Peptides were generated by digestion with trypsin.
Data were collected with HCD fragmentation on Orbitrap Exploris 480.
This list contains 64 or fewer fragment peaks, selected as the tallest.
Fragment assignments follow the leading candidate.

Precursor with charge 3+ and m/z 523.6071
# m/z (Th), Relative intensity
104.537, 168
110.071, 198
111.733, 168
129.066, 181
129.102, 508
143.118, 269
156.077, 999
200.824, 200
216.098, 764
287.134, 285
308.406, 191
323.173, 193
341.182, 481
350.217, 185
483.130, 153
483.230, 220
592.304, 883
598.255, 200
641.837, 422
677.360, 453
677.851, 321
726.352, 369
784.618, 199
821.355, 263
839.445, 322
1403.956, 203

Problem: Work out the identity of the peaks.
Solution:
156.077,y1
592.304,y10++
216.098,b2
677.360,y12++
641.837,y11++
726.352,y6
839.445,y7
287.134,b3
483.230,y4
598.255,y5
110.071,imm H

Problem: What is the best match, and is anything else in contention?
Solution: TNAVTDKLKDQQAH, high

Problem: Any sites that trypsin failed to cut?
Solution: Missed cleavages: 2; C-terminal to K7 and K9.

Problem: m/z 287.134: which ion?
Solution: The ion observed at m/z 287.134 is b3. It represents the first 3 residues (TNA), charge 1+.